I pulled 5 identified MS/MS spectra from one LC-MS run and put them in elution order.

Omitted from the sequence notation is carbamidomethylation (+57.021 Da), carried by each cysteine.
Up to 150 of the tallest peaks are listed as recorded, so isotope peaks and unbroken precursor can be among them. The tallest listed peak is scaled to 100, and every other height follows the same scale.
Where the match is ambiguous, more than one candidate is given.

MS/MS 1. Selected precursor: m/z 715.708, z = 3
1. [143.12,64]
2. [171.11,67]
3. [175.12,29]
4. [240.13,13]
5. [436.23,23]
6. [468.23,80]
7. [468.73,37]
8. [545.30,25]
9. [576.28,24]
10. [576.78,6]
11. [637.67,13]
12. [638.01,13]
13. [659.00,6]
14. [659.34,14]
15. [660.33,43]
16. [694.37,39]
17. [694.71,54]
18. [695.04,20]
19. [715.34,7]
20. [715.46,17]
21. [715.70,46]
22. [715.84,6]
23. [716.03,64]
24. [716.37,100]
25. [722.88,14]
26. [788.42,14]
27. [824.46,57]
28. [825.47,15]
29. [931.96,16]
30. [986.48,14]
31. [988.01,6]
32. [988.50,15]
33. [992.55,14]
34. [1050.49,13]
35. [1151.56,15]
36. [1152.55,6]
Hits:
1. AVLCEKPIALDM[+15.9949]KDVEAAR: 90%
Intensity explained: 77%
Bond coverage: 8 of 18
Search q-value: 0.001
Precursor neutral mass: 2144.102 Da
Peaks accounted for: y1 = 175.12, y5 = 545.30, y6 = 660.33, y7 = 788.42, y8 2+ = 468.23, y9 = 1050.49, y13 2+ = 722.88, y17 2+ = 988.01, y17 3+ = 659.00, b2 = 171.11, y8-CH4SO 2+ = 436.23, y9-CH4SO = 986.48, a2 = 143.12, precursor-CH4SO 3+ = 694.37, precursor 3+ = 715.70, y8 2+ M+1 = 468.73, y17 3+ M+1 = 659.34, precursor-CH4SO 3+ M+1 = 694.71, precursor-CH4SO 3+ M+2 = 695.04, precursor 3+ M+1 = 716.03, precursor 3+ M+2 = 716.37

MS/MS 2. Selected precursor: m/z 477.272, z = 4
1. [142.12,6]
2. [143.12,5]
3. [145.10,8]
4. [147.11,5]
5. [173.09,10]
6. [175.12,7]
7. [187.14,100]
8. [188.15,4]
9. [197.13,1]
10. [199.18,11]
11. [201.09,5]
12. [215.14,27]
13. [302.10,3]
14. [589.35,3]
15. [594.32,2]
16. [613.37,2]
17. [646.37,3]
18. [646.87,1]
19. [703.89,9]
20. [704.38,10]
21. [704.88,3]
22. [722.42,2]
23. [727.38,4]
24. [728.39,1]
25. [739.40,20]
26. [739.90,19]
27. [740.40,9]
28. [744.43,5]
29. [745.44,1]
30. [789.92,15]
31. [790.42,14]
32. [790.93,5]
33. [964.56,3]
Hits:
1. TLLTADDVLNKKFQATK: 99%
Intensity explained: 85%
Bond coverage: 9 of 16
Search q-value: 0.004
Precursor neutral mass: 1905.059 Da
Peaks accounted for: y1 = 147.11, y5 = 594.32, y6 = 722.42, y8 = 964.56, y11 2+ = 646.37, y12 2+ = 703.89, y13 2+ = 739.40, y14 2+ = 789.92, b2 = 215.14, b2-H2O = 197.13, a2 = 187.14, internal TA-CO = 145.10, internal TA = 173.09, internal ADD = 302.10, a2 M+1 = 188.15, y11 2+ M+1 = 646.87, y12 2+ M+1 = 704.38, y12 2+ M+2 = 704.88, y13 2+ M+1 = 739.90, y13 2+ M+2 = 740.40, y14 2+ M+1 = 790.42, y14 2+ M+2 = 790.93

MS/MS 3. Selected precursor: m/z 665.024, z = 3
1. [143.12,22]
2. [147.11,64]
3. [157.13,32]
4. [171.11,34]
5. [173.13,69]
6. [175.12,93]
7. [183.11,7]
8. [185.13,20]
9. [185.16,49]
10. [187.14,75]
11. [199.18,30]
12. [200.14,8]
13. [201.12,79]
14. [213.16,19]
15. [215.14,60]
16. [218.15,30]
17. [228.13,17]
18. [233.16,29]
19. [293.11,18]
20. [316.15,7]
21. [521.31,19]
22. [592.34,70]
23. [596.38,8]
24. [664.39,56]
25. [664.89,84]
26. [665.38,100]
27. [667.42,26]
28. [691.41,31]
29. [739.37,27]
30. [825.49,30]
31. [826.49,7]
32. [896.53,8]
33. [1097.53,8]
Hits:
1. IRLVNATGAGDSM[+15.9949]VAGFVAK: 90%
Intensity explained: 45%
Bond coverage: 9 of 19
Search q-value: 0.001
Precursor neutral mass: 1992.050 Da
Peaks accounted for: y1 = 147.11, y2 = 218.15, y5 = 521.31, y6 = 592.34, y7 = 691.41, y11 = 1097.53, b5 = 596.38, b6 = 667.42, b8 = 825.49, b9 = 896.53, y2-H2O = 200.14, y2-NH3 = 201.12, b4-NH3 2+ = 233.16, internal VA-CO = 143.12, internal VA = 171.11, internal LV-CO = 185.16, internal LV = 213.16, internal VAG = 228.13, b8 M+1 = 826.49

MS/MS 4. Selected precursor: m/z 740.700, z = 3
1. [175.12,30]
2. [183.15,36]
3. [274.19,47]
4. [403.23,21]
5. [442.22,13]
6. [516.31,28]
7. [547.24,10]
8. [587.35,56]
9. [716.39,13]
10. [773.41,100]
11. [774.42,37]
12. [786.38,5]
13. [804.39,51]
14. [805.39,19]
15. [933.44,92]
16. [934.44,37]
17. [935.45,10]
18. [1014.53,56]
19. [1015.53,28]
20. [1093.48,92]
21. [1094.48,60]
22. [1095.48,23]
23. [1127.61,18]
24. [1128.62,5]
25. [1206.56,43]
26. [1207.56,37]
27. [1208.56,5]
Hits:
1. KALDAGM[+15.9949]TPILCCGEALEVR: 99%
Intensity explained: 96%
Bond coverage: 11 of 19
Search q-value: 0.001
Precursor neutral mass: 2219.078 Da
Peaks accounted for: y1 = 175.12, y2 = 274.19, y3 = 403.23, y4 = 516.31, y5 = 587.35, y6 = 716.39, y7 = 773.41, y8 = 933.44, y9 = 1093.48, y9 2+ = 547.24, y10 = 1206.56, b8 = 804.39, b10 = 1014.53, b11 = 1127.61, b8-H2O = 786.38, b9-H2O 2+ = 442.22, y7 M+1 = 774.42, b8 M+1 = 805.39, y8 M+1 = 934.44, y8 M+2 = 935.45, b10 M+1 = 1015.53, y9 M+1 = 1094.48, y9 M+2 = 1095.48, b11 M+1 = 1128.62, y10 M+1 = 1207.56, y10 M+2 = 1208.56

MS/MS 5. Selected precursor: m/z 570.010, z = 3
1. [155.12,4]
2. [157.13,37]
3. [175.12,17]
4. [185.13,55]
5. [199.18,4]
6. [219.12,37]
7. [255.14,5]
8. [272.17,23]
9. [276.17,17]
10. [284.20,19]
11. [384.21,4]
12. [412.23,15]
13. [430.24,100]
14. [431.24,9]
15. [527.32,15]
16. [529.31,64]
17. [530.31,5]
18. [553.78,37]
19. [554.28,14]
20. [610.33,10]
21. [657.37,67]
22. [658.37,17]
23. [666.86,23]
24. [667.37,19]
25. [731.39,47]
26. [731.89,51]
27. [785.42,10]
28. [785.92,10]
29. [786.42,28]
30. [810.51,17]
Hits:
1. IAVLKDGILQQVGTPR: 95%
Intensity explained: 59%
Bond coverage: 9 of 15
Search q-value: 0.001
Precursor neutral mass: 1707.008 Da
Peaks accounted for: y1 = 175.12, y2 = 272.17, y4 = 430.24, y5 = 529.31, y6 = 657.37, y7 = 785.42, b2 = 185.13, b3 = 284.20, b8 = 810.51, y2-NH3 = 255.14, y4-H2O = 412.23, y7-H2O 2+ = 384.21, a2 = 157.13, y4 M+1 = 431.24, y5 M+1 = 530.31, y6 M+1 = 658.37

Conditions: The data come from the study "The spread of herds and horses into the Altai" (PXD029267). Ancient human dental calculus from Bronze and Iron Age burials was analysed by shotgun proteomics to detect dietary (dairy) proteins and their animal sources over time. Samples span the Early Bronze Age to the Late Iron Age, and some individuals were extracted twice with different protocols. Dental calculus demineralised in 0.5 M EDTA, reduced, alkylated, trypsin digested via FASP (Z samples) or SP3 (DA samples), C18 StageTip clean-up; nanoLC C18 HSS T3, data-dependent HCD top-12 on Q Exactive or Q Exactive HF. Recorded for this sample: organism: Homo sapiens; material: dental calculus (ancient). The peptides come from proteins digested with trypsin. Instrument for these spectra: Q Exactive HF.